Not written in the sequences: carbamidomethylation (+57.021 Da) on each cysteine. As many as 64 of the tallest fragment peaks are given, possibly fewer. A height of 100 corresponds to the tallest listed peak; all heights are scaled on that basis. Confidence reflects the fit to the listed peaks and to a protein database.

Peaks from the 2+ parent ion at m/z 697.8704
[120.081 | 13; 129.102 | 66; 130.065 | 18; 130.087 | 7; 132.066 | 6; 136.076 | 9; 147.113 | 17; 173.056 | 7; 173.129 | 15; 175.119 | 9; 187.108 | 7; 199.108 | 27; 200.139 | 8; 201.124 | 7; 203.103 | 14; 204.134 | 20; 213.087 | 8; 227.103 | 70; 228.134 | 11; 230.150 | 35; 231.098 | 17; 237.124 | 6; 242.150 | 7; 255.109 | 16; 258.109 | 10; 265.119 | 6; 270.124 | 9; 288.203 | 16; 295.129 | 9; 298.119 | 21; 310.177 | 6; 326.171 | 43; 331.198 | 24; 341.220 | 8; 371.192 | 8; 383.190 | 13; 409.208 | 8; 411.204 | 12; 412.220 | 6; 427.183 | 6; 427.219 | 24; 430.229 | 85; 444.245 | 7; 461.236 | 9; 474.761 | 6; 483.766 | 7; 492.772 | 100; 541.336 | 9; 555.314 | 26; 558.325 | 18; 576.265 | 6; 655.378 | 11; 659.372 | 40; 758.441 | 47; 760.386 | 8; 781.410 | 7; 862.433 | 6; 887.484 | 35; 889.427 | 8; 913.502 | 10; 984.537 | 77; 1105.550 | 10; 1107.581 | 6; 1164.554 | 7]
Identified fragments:
y(1) +K: 147.113
y(2) +G: 204.134
y(4) +PE: 430.229
y(5) +K: 558.325
y(6) +T: 659.372
y(7) +V: 758.441
y(8) +E: 887.484
y(8)++: 444.245
y(9) +P: 984.537
y(9)++: 492.772
b(2) +[Gln->pyro-Glu]-QW: 298.119
b(3) +L: 411.204
y(1)-H2O: 129.102
y(1)-NH3: 130.087
y(2)-NH3: 187.108
y(4)-H2O: 412.220
y(9)-H2O++: 483.766
a(2): 270.124
internal-VT-CO: 173.129
internal-PE-CO: 199.108
internal-VT: 201.124
internal-PE: 227.103
internal-TK: 230.150
internal-PEV: 326.171
internal-PEVT: 427.219
internal-PEVTK: 555.314
Best candidate: [Gln->pyro-Glu]-QWLPEVTKPEGK, near certain, 99%
Formula: C65H99N15O19
Bond coverage: 9 of 11
Source protein: Histone-binding protein RBBP7 (RBBP7, Q16576)
Order not shown by the fragments: Q1-W2, P9-E10

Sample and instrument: The sample was taken from Homo sapiens. Recorded for this sample: clinical group: histologically normal; time: adult; material: monocytes; extract: basic reversed-phase peptide fractionation; method: basic reversed-phase fractionation, LTQ Orbitrap Elite; fraction: 13. Method used for fragmentation: HCD.